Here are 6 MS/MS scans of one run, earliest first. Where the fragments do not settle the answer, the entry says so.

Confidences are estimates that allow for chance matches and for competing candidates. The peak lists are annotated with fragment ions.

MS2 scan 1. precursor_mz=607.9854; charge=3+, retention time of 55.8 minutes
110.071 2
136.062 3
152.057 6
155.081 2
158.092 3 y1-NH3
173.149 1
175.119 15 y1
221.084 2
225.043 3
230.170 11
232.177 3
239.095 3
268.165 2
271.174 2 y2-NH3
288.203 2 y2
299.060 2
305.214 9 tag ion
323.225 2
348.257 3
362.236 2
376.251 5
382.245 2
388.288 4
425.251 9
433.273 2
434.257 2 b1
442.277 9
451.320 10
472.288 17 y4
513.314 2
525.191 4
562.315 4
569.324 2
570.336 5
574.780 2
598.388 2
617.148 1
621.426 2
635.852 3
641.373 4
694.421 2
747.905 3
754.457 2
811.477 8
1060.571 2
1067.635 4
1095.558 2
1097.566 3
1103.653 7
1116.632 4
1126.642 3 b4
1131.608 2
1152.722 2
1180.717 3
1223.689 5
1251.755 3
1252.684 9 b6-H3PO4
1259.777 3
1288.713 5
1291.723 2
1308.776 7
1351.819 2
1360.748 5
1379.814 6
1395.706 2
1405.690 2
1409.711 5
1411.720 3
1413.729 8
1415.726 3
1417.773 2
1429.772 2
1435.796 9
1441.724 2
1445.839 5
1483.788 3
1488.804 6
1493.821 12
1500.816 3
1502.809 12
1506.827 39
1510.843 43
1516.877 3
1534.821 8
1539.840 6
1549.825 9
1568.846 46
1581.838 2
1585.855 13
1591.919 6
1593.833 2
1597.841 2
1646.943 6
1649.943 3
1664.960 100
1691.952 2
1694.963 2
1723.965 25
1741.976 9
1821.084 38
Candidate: [+304.2071]-EMEK[+304.2071]GS[+79.9663]PSLR [0.90]
Cleavages seen: 5 of 9
Protein's organism: Mus musculus

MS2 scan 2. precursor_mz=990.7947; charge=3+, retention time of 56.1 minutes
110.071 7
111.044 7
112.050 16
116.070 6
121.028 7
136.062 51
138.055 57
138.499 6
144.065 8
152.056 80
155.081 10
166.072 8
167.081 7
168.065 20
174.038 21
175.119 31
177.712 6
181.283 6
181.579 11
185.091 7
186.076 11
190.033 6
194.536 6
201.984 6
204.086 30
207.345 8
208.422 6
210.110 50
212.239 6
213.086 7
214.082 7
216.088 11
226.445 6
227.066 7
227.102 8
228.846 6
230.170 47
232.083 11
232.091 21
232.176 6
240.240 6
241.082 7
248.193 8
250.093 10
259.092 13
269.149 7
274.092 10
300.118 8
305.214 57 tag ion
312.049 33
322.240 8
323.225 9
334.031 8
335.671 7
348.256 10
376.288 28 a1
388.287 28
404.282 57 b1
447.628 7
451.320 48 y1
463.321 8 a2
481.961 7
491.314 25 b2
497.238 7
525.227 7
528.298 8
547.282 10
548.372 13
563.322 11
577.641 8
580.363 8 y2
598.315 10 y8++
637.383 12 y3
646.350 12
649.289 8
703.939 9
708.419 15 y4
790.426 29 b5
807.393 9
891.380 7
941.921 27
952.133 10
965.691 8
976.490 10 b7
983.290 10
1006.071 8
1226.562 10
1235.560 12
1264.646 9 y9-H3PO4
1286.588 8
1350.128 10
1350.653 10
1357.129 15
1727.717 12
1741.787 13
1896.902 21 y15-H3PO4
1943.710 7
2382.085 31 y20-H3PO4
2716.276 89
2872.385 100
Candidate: [+304.2071]-VSPSDADSTVSEES[+79.9663]SERDAGEK[+304.2071] [0.45]; alternatively [+304.2071]-VSPSDADS[+79.9663]TVSEESSERDAGEK[+304.2071] [0.25]; alternatively [+304.2071]-VSPSDADST[+79.9663]VSEESSERDAGEK[+304.2071] [0.10]; alternatively [+304.2071]-VSPSDADSTVSEESS[+79.9663]ERDAGEK[+304.2071] [0.10]

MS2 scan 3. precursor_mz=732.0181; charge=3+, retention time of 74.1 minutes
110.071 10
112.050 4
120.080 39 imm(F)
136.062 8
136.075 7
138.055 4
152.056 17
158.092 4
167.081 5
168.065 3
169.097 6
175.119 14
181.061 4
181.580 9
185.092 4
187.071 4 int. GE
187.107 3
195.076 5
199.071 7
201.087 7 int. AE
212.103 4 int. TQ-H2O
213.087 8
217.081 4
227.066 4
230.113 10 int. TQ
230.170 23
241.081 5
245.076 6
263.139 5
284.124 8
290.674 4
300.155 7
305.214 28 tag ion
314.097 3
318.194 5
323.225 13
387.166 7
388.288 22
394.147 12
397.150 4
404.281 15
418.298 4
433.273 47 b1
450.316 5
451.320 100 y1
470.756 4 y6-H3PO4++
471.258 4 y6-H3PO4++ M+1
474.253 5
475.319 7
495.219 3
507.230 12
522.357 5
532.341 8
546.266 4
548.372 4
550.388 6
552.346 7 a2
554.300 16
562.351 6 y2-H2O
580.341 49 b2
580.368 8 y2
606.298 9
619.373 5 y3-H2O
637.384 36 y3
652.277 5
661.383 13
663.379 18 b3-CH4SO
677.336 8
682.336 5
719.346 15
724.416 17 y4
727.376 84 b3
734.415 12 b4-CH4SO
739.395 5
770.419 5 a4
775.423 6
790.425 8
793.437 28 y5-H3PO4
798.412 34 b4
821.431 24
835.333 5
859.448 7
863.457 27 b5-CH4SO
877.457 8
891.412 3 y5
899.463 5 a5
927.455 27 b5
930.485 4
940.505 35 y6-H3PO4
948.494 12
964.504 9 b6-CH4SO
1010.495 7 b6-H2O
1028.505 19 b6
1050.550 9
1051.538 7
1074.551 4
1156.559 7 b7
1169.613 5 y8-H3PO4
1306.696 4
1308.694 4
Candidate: [+304.2071]-QFM[+15.9949]AETQFS[+79.9663]SGEK[+304.2071] [0.98]
Cleavages seen: 12 of 12
Protein's organism: Mus musculus

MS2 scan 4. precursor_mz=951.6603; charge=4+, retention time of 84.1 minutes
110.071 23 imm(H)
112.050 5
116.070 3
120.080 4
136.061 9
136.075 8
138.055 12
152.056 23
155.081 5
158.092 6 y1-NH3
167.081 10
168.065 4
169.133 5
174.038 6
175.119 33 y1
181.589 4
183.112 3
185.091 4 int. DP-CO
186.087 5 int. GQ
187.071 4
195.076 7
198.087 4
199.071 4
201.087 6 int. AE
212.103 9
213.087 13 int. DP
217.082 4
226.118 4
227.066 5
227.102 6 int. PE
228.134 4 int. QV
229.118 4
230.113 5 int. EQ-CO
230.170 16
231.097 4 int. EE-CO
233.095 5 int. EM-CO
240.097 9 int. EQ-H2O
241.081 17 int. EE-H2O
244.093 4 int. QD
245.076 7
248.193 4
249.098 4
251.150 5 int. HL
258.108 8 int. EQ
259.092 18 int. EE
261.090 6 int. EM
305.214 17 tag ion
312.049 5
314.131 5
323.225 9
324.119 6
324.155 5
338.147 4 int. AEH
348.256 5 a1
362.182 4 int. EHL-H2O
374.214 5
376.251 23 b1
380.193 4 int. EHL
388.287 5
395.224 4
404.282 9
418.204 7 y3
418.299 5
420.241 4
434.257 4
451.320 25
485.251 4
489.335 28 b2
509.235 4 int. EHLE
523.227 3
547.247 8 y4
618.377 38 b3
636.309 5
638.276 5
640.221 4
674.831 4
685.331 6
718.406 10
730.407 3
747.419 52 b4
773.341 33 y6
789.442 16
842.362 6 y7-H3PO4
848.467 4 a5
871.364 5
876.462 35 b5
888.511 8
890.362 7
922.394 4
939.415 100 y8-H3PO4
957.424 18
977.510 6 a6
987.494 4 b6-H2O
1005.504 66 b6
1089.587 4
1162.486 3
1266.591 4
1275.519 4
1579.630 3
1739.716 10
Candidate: [+304.2071]-ALEEEEMEQVGQAEHLEEEHDPS[+79.9663]PEEQDR [0.90]
Cleavages seen: 10 of 28
Protein's organism: Mus musculus

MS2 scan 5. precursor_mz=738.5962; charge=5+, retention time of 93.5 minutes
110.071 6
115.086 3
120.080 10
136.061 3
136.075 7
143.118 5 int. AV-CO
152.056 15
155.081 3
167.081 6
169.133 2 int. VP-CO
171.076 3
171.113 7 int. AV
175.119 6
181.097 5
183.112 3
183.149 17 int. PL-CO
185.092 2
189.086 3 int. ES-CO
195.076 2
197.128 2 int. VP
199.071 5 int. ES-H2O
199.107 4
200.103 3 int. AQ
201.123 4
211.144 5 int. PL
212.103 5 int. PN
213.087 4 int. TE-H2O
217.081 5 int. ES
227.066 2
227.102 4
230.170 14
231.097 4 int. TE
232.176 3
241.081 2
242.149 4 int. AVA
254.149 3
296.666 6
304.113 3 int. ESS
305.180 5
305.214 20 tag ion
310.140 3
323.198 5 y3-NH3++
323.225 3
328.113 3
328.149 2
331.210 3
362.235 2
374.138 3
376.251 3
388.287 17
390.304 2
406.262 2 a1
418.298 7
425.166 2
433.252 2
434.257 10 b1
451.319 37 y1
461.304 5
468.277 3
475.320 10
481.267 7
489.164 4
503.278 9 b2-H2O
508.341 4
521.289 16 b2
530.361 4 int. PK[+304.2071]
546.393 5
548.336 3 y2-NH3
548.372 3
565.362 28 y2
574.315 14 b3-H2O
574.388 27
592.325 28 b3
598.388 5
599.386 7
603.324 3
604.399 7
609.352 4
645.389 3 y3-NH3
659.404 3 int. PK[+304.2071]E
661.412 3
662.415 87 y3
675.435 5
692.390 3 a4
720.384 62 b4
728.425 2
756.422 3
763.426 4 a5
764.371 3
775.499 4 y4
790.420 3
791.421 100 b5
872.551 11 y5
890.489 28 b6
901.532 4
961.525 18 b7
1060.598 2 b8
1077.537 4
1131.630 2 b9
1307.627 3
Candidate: [+304.2071]-ESAQAVAVALS[+79.9663]PK[+304.2071]ESSEDTEVPLPNK[+304.2071] [0.60]; alternatively [+304.2071]-ESAQAVAVALSPK[+304.2071]ES[+79.9663]SEDTEVPLPNK[+304.2071] [0.15]; alternatively [+304.2071]-ESAQAVAVALSPK[+304.2071]ESS[+79.9663]EDTEVPLPNK[+304.2071] [0.15]; alternatively [+304.2071]-ESAQAVAVALSPK[+304.2071]ESSEDT[+79.9663]EVPLPNK[+304.2071] [0.10]
Protein's organism: Mus musculus

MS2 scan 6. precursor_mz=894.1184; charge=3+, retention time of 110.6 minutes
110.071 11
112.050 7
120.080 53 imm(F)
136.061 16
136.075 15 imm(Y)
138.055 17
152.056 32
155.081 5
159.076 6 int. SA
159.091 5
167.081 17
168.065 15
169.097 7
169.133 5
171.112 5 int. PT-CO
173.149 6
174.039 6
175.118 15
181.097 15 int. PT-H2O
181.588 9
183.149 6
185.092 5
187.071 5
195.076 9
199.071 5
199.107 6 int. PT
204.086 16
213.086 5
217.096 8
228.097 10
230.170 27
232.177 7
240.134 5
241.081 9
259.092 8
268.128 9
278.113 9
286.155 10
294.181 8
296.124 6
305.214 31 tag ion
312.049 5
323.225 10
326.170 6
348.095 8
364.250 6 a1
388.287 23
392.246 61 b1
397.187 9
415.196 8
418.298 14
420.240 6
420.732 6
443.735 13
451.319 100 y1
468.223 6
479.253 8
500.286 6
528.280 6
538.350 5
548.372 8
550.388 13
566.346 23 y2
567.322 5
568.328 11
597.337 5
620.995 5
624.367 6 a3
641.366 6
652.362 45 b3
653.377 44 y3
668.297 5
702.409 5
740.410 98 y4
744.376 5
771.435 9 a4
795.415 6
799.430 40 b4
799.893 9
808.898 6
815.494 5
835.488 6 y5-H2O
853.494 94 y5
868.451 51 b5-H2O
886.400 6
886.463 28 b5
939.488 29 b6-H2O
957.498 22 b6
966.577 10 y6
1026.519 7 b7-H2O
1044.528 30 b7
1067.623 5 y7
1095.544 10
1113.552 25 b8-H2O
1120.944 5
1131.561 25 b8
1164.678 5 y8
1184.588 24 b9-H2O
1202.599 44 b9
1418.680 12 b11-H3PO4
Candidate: [+304.2071]-SPYFSASSAFS[+79.9663]PTILSSDK[+304.2071] [0.99]
Cleavages seen: 16 of 18
Protein's organism: Mus musculus

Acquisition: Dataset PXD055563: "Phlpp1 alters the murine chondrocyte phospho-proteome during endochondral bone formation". The sample material stems from Mus musculus. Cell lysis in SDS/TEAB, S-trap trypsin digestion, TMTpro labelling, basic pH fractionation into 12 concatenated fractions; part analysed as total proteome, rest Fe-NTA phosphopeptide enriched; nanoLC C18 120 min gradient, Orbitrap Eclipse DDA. Recorded for this sample: material: chondrocytes; extract: phosphopeptide enriched (Fe-NTA); fraction: 07. The digest was prepared with trypsin.